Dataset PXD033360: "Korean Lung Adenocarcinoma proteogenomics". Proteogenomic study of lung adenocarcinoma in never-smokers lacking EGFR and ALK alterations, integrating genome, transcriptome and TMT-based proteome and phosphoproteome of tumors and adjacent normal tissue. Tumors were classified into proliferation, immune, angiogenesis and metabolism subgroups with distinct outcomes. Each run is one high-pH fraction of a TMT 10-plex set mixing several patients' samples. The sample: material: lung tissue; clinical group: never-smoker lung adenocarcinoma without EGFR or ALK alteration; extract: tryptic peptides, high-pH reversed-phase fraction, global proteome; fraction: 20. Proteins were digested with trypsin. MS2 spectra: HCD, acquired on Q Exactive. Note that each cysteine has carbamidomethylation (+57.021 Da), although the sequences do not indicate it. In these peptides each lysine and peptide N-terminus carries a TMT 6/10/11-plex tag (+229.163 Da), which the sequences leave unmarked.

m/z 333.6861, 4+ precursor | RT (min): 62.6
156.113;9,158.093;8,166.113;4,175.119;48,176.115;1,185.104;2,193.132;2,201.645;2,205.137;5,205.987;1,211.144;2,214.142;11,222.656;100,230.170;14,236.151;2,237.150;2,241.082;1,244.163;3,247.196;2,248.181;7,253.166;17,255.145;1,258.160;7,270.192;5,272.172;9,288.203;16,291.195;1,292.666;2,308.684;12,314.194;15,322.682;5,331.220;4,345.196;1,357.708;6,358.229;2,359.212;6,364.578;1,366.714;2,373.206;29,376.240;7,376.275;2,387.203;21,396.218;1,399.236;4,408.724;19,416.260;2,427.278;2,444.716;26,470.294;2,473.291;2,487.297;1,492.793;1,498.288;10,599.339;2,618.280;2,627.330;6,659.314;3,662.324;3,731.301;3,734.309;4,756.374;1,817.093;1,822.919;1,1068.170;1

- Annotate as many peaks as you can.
  175.119 is y1; 331.220 is y2; 166.113 is y2++; 222.656 is y3++; 359.212 is b1; 258.160 is b2++; 322.682 is b3++; 387.203 is b4++; 444.716 is b5++; 158.093 is y1-NH3; 314.194 is y2-NH3; 427.278 is y3-NH3; 214.142 is y3-NH3++; 498.288 is b2-NH3; 627.330 is b3-NH3; 756.374 is b4-NH3; 270.192 is LR internal; 230.170 is tag ion

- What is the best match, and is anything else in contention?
  EREEDLRR
Match confidence: high
Could also be: none close

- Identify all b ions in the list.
  b1, b2, b3, b4 and b5.

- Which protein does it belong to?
  Ras-related GTP-binding protein A (RRAGA, Q7L523), residues 143 to 150 (other genes whose proteins hold it: 1).

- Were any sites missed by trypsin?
  Cleavage did not occur after R2 and R7; the total is 2.

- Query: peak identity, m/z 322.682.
  The ion at m/z 322.682 is b3++, corresponding to the first 3 residues (ERE), charge 2+.